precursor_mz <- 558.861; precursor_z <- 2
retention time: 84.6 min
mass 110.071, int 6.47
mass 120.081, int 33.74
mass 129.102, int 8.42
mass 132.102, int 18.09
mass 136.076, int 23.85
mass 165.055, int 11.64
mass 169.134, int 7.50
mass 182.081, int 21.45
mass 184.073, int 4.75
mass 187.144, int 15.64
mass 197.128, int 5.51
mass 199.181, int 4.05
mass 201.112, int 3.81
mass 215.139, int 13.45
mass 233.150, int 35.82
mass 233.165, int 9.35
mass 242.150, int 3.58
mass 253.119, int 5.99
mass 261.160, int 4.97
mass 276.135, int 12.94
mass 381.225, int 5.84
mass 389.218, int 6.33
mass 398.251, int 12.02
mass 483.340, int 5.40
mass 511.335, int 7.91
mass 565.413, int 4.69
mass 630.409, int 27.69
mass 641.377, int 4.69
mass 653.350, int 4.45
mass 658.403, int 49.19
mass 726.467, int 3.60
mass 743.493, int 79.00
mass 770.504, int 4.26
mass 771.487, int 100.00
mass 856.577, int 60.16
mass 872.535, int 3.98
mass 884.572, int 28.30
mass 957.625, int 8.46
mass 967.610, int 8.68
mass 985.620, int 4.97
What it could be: {"IQRIFLITL": "99%"}
Monoisotopic mass: 1115.7067 Da
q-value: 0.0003
Protein: Ubiquitin conjugation factor E4 A (UBE4A, Q14139)
Order not fixed by the main ion series: I1-Q2
Peak annotations: 120.081 -> imm F, 132.102 -> y1, 215.139 -> y2-H2O, 233.150 -> y2, 233.165 -> IF-CO internal, 242.150 -> b2, 261.160 -> IF internal, 381.225 -> b3-NH3, 398.251 -> b3, 483.340 -> a4, 511.335 -> b4, 630.409 -> a5, 641.377 -> b5-NH3, 658.403 -> b5, 743.493 -> a6, 771.487 -> b6, 856.577 -> a7, 884.572 -> b7, 957.625 -> a8, 967.610 -> b8-H2O, 985.620 -> b8

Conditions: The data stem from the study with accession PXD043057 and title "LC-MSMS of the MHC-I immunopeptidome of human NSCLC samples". The sample originates from Homo sapiens. Sample details: material: lung tumor tissue; clinical group: non-small cell lung carcinoma; extract: MHC class I immunoprecipitation (W6/32), eluted peptides. Sample preparation did not include digestion with a protease. Instrument of acquisition: orbitrap.